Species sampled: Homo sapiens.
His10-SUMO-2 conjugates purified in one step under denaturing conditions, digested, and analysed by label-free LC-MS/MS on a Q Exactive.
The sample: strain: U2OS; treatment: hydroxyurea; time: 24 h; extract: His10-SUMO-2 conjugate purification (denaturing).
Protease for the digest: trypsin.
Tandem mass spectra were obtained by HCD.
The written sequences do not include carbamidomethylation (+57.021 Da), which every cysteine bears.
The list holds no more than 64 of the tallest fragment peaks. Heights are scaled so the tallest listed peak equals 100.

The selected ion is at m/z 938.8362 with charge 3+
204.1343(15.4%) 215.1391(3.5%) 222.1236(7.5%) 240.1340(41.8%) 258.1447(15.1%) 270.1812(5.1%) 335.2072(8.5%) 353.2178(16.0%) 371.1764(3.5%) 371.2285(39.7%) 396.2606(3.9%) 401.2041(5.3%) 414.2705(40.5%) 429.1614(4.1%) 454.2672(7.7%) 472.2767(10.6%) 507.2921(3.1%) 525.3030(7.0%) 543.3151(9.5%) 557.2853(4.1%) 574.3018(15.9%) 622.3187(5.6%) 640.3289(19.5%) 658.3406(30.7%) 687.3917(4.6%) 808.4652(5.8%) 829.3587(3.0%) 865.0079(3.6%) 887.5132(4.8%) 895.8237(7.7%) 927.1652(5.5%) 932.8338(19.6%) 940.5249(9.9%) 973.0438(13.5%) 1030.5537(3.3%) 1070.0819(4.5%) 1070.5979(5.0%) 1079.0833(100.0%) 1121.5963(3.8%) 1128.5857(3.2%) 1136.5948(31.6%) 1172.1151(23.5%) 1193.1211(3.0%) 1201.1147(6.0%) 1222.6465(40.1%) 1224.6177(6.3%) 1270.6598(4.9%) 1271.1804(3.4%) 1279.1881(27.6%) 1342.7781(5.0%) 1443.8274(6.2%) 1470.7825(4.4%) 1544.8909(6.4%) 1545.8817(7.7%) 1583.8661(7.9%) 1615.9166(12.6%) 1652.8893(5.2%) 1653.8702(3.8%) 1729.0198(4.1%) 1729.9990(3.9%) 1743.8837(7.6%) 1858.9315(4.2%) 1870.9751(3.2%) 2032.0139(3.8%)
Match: EKLTADPDSEIATTSLRVSLLCPLGK
Assignment confidence: 0.99
Calculated monoisotopic mass: 2813.4845 Da
Precursor mass error: +0.8 ppm
Matched intensity: 84%
Species: Homo sapiens
Measured neutral mass: 2813.487 Da
Order not fixed by the main ion series: S9-E10, S15-V18, S19-L20, P23-L24, G25-K26
Annotation: {"204.1343": "y2+", "215.1391": "internal-LT", "240.1340": "b2-H2O+", "258.1447": "b2+", "353.2178": "b3-H2O+", "371.1764": "internal-LCP", "371.2285": "b3+", "396.2606": "y4-H2O+", "401.2041": "internal-LTAD", "414.2705": "y4+", "429.1614": "internal-PDSE", "454.2672": "b4-H2O+", "472.2767": "b4+", "525.3030": "b5-H2O+", "543.3151": "b5+", "574.3018": "y5+", "640.3289": "b6-H2O+", "658.3406": "b6+", "687.3917": "y6+", "808.4652": "y15++", "865.0079": "y16++", "887.5132": "y8+", "895.8237": "y25+++", "932.8338": "p-H2O+++", "973.0438": "y18++", "1030.5537": "y19++", "1070.0819": "y20-H2O++", "1079.0833": "y20++", "1136.5948": "y21++", "1172.1151": "y22++", "1201.1147": "b22++", "1222.6465": "y23++", "1270.6598": "y24-NH3++", "1279.1881": "y24++", "1342.7781": "y12+", "1443.8274": "y13+", "1544.8909": "y14+", "1545.8817": "y14+ isotope", "1615.9166": "y15+", "1729.0198": "y16+"}